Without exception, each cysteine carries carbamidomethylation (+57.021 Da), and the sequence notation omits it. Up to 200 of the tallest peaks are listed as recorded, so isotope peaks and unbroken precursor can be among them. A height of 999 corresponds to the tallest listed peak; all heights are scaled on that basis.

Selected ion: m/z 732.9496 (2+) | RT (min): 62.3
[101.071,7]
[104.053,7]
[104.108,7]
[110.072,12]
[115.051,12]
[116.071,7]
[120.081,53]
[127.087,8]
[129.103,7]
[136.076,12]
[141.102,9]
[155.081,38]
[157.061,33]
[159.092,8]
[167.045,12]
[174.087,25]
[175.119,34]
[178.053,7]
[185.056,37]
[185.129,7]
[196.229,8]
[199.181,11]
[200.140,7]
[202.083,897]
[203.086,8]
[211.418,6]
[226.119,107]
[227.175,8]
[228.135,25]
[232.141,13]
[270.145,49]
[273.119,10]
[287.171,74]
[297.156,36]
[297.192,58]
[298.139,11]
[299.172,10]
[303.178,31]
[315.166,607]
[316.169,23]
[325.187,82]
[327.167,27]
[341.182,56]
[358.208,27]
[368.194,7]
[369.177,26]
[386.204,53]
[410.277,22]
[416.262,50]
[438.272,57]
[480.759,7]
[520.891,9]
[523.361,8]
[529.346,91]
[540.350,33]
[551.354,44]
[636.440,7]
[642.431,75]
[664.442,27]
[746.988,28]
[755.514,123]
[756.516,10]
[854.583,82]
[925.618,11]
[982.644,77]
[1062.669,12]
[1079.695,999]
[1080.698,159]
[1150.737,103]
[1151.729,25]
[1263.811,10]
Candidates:
1. SNLAPGAVLILLAGR | near certain, 99%
PTMs: none
Monoisotopic mass: 1463.8824 Da
Cleavages seen: 13 of 14
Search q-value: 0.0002
Neutral mass: 1463.885 Da
Ion assignments: y1 = 175.12; y2 = 232.14; y3 = 303.18; y4 = 416.26; y5 = 529.35; y6 = 642.43; y7 = 755.51; y8 = 854.58; y9 = 925.62; y10 = 982.64; y11 = 1079.70; y11(2+) = 540.35; y12 = 1150.74; y13 = 1263.81; b2 = 202.08; b3 = 315.17; b4 = 386.20; y11-17 = 1062.67; b2-17 = 185.06; b3-18 = 297.16; b3-17 = 298.14; b4-18 = 368.19; b4-17 = 369.18; a2 = 174.09; a3 = 287.17; a4 = 358.21; internal PG-28 = 127.09; internal PG = 155.08; internal LA = 185.13; internal LI-28 = 199.18; internal NL-28 = 200.14; internal APG = 226.12; internal LI = 227.18; internal NL = 228.14; internal NLA = 299.17; internal PGAV = 325.19; internal PGAVL = 438.27; internal PGAVLI = 551.35; b2 13C = 203.09; b3 13C = 316.17; y7 13C = 756.52; y11 13C = 1080.70

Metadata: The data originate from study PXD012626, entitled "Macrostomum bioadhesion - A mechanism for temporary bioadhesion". Organism(s): Macrostomum lignano. The study identifies the proteins behind temporary adhesion in the flatworm Macrostomum lignano. Adhesive footprints from intact and tail-amputated worms, deglycosylated tail tissue, and lectin PNA pull-downs with blocked-lectin controls were analysed by LC-MS/MS after digestion with different proteases. Experimental condition: strain: DV1; material: tail tissue; extract: deglycosylated. Protein cleavage by trypsin. Instrument and fragmentation method: Q Exactive, HCD.